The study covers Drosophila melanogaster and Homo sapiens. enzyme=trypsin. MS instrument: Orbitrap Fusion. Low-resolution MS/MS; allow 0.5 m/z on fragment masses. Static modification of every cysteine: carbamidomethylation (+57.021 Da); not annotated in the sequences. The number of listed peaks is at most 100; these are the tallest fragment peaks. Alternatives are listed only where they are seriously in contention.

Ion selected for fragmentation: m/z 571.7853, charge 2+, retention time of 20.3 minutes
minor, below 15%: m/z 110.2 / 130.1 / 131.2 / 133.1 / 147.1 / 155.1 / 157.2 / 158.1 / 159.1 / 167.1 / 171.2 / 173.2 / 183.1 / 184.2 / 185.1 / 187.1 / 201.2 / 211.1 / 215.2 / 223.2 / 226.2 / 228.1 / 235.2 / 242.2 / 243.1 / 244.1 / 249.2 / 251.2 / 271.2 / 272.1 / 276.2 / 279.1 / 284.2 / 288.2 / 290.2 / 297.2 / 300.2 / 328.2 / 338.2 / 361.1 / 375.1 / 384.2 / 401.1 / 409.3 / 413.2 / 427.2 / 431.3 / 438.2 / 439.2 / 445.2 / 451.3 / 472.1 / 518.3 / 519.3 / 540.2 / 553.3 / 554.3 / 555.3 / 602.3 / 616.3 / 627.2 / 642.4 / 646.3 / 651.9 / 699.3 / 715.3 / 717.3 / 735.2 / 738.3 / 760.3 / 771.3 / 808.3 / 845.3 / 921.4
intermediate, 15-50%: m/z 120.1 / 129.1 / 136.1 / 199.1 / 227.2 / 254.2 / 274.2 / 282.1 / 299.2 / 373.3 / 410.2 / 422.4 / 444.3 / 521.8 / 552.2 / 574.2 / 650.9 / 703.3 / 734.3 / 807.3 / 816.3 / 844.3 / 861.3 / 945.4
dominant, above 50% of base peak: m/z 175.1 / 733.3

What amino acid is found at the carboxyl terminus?
Arginine, i.e. R.

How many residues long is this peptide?
10 residues.

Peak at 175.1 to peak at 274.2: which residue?
The gap comes to 99.1. The residue that fits is valine (V), residue mass 99.1.

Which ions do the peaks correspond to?
y1 +R 175.1
y2 +V 274.2
y3 +V 373.3
y4 +A 444.3
y6 +CE 733.3
y7 +Q 861.3
y7++ 431.3
b3 +[Gln->pyro-Glu]-QGI 282.1
b4 +Q 410.2
b6 +CE 699.3
y6-H2O 715.3
y7-H2O++ 422.4
b5-H2O 552.2
a3 254.2
y4 isotope 445.2
y6 isotope 734.3

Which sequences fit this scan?
[Gln->pyro-Glu]-QGIQCEAVVR - 0.99